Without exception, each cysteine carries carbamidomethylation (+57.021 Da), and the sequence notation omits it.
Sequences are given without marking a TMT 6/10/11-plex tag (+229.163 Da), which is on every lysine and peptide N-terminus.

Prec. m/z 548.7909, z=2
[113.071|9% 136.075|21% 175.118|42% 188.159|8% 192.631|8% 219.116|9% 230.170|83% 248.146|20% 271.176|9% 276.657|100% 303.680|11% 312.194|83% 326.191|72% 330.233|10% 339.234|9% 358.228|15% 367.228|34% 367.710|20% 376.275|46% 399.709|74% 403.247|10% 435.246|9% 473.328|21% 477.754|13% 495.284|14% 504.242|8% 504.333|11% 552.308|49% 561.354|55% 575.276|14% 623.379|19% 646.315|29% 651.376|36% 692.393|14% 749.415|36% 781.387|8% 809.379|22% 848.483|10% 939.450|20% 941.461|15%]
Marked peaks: imm Y (136.075); y1+ (175.118); tag ion (230.170); y2-NH3+ (271.176); b2+ (504.242); b3+ (575.276); b4+ (646.315); a5+ (781.387); b5+ (809.379)
Interpretation: NCAAYLR (prob. 90%)
Modified residues: only the fixed ones
Molecular formula: C44[13C]4H78N13[15N]O13S
Calculated monoisotopic mass: 1095.5698 Da
Precursor mass error: -2.3 ppm
Share of listed intensity explained: 22%
Protein's organism: Mus musculus
Neutral mass: 1095.567 Da
Residues whose order the peaks leave open: N1-C2

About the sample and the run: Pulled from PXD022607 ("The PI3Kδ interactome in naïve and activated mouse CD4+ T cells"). The sample comes from Mus musculus. Recorded for this sample: material: CD4+ T cell blasts; extract: streptavidin affinity purification; mixed: p110δ-AviTag vs control pull-down, unstimulated vs TCR-stimulated. For digestion, trypsin was used. The mass spectrometer used was Q Exactive Plus, with HCD as the fragmentation method.